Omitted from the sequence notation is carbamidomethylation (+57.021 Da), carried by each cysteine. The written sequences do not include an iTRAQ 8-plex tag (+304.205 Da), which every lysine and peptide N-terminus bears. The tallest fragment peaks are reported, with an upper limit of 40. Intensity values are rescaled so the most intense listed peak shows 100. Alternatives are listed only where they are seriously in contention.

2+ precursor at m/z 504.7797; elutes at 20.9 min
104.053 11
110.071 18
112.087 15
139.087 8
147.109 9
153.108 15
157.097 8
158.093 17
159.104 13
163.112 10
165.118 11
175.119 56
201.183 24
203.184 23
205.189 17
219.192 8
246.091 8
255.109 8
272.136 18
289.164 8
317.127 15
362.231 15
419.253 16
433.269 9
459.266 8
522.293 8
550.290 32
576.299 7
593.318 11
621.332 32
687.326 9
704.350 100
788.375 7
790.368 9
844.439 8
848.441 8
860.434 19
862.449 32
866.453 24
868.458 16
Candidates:
- GGMAVNR (very high)
Theoretical neutral mass: 1007.5489 Da
Explained intensity: 34%
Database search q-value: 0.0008
Order not shown by the fragments: none
Peak assignments:
104.05	imm. M
112.09	imm. R-NH3
158.09	y1-NH3
175.12	y1
272.14	y2-NH3
289.16	y2
362.23	b1
419.25	b2
459.27	y4
522.29	a3
550.29	b3
621.33	b4

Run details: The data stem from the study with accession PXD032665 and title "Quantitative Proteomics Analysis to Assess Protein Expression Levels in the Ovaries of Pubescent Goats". Taxonomy: Capra hircus. Experimental condition: strain: Anhui white goat; material: ovary; itraq mix: prepubertal and pubertal ovaries. Proteolytic enzyme: trypsin. Instrument for these spectra: Q Exactive HF.